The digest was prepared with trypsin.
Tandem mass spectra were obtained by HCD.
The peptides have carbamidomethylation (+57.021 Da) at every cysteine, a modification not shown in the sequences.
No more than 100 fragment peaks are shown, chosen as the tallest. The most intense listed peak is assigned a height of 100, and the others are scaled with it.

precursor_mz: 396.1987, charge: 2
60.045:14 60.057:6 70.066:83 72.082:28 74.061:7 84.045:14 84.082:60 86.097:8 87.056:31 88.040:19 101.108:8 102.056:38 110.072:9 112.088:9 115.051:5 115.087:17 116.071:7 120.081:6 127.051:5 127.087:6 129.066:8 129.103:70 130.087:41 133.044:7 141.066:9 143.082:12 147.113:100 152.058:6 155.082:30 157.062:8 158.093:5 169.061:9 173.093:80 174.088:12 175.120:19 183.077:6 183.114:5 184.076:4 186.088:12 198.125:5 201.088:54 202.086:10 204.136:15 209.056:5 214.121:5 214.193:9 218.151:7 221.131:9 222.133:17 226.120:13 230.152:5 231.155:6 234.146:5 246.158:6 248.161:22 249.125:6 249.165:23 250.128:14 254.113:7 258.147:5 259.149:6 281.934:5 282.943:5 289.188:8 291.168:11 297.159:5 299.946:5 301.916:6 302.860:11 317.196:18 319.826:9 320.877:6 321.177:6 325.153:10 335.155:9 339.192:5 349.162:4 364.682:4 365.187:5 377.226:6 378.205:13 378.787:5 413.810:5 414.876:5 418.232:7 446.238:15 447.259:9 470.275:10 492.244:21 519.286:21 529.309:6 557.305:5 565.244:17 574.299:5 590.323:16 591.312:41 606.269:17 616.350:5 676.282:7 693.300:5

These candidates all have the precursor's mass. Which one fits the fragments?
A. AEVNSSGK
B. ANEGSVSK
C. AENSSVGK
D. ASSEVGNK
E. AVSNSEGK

Option: A; peptide: AEVNSSGK.

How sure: 99%
Ions assigned: 147.11 -> y1 | 173.09 -> a2 | 129.10 -> y1-H2O | 84.08 -> K-NH3 immonium | 201.09 -> b2 | 591.31 -> y6 | 130.09 -> y1-NH3 | 102.06 -> E immonium | 87.06 -> N immonium | 72.08 -> V immonium | 492.24 -> y5 | 204.14 -> y2 | 84.05 -> E-H2O immonium | 60.05 -> S immonium | 378.21 -> y4 | 291.17 -> y3 | 101.11 -> K immonium | 183.08 -> b2-H2O